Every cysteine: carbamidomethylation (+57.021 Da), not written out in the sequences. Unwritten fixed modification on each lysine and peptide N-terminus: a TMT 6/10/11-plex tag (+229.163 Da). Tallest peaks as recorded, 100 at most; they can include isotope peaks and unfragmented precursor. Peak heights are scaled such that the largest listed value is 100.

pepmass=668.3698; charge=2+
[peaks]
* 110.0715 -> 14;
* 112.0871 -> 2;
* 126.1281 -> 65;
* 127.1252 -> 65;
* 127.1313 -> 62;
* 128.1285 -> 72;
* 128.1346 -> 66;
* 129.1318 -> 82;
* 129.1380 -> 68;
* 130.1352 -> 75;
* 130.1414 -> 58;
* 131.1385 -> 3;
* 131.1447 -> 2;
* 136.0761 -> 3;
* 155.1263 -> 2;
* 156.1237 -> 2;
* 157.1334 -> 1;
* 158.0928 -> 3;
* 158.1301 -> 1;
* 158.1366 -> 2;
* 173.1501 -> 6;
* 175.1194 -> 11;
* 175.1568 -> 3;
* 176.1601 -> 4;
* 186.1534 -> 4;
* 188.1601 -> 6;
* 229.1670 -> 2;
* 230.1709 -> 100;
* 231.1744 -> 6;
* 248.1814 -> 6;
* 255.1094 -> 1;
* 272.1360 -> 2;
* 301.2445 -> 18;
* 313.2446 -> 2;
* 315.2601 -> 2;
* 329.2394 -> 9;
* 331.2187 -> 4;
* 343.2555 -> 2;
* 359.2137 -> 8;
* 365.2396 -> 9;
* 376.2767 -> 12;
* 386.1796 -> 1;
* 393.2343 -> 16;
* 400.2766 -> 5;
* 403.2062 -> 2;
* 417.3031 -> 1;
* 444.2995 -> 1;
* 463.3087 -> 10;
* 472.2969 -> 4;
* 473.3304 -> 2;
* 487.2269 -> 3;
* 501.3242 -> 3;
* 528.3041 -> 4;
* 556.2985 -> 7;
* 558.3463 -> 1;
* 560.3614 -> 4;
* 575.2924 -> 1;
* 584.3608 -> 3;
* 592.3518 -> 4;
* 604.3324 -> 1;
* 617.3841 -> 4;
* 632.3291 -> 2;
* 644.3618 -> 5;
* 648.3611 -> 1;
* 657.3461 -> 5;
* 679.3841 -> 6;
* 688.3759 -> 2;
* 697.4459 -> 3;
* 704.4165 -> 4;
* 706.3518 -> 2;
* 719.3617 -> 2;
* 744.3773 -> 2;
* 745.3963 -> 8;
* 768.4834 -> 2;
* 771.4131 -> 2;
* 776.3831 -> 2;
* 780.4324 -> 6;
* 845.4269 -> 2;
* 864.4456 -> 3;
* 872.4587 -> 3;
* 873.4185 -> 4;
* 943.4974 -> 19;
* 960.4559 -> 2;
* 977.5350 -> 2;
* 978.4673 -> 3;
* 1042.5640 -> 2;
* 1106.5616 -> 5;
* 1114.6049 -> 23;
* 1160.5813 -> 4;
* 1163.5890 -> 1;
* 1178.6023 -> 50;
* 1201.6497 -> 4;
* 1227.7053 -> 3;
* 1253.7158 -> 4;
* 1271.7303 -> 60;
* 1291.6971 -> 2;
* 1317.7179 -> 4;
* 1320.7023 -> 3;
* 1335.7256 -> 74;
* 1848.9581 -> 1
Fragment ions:
126.1281: reporter
127.1252: reporter
127.1313: reporter
128.1285: reporter
128.1346: reporter
129.1318: reporter
129.1380: reporter
130.1352: reporter
130.1414: reporter
131.1385: reporter
131.1447: reporter
230.1709: tag ion
231.1744: tag ion+i
331.2187: a1
359.2137: b1
376.2767: y1
444.2995: a2
463.3087: y2
472.2969: b2
560.3614: y3
604.3324: a3
617.3841: y4
632.3291: b3
704.4165: y5
719.3617: b4
776.3831: b5
864.4456: y6
977.5350: y7
First choice: ELCSGPSK
Probability: 90%
Chemical formula: C51[13C]8H100N12[15N]2O18S
Calculated monoisotopic mass: 1334.7270 Da
Precursor error: -1.4 ppm
Protein: DNA-3-methyladenine glycosylase (MPG, P29372)
Position in protein: 213-220
Species: Homo sapiens
Order not shown by the fragments: none

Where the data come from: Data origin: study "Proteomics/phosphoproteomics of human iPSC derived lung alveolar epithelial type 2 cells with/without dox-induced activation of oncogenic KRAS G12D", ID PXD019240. The sample material stems from Homo sapiens. Human iPSC-derived alveolar epithelial type 2 cells (iAEC2s) engineered with a doxycycline-inducible oncogenic KRAS G12D cassette were used to model the earliest events of lung adenocarcinoma initiation. Dox-exposed and vehicle-exposed cells were compared by TMT-labelled deep proteomics and phosphoproteomics; all eight samples were pooled in one TMT set, so every run holds both conditions. The sample: strain: iPSC line with NKX2-1 GFP and SFTPC tdTomato reporters; material: iPSC-derived alveolar epithelial type 2 cells; genotype: doxycycline-inducible KRAS G12D in AAVS1; extract: whole proteome; tmt mix: doxycycline vs vehicle. Proteins were cut into peptides with trypsin. Mass spectrometer used: Q Exactive HF-X. Fragment peaks have been charge-reduced to 1+ wherever their charge could be determined.